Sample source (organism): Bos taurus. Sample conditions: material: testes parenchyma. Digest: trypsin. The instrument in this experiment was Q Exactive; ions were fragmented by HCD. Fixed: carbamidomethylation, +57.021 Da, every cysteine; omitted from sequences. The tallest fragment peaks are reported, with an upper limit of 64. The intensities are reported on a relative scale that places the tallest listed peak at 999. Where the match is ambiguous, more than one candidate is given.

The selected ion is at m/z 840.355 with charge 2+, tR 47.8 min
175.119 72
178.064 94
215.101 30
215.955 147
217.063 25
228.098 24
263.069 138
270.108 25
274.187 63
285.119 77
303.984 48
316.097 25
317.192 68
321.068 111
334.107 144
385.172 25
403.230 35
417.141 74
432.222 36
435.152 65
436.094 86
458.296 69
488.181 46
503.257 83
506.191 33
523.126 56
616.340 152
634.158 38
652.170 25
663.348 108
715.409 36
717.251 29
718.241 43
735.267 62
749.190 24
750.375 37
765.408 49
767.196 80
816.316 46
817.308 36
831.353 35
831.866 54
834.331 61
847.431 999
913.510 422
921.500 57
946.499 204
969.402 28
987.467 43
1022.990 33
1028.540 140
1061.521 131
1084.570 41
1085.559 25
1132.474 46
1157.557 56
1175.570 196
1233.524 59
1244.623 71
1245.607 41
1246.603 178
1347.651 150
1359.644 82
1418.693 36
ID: CCDSEDPTVLADAAR (near certain)
Molecular formula: C65H106N20O28S2
Calculated mass: 1678.6927 Da
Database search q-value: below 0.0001
Species: Bos taurus
Measured neutral mass: 1678.695 Da
What each peak is: 175.119 -> y1, 317.192 -> y3, 321.068 -> b2, 432.222 -> y4, 436.094 -> b3, 503.257 -> y5, 523.126 -> b4, 616.340 -> y6, 634.158 -> b5-18, 652.170 -> b5, 715.409 -> y7, 749.190 -> b6-18, 767.196 -> b6, 831.353 -> precursor-18^2+, 913.510 -> y9, 1028.540 -> y10, 1244.623 -> y12, 1359.644 -> y13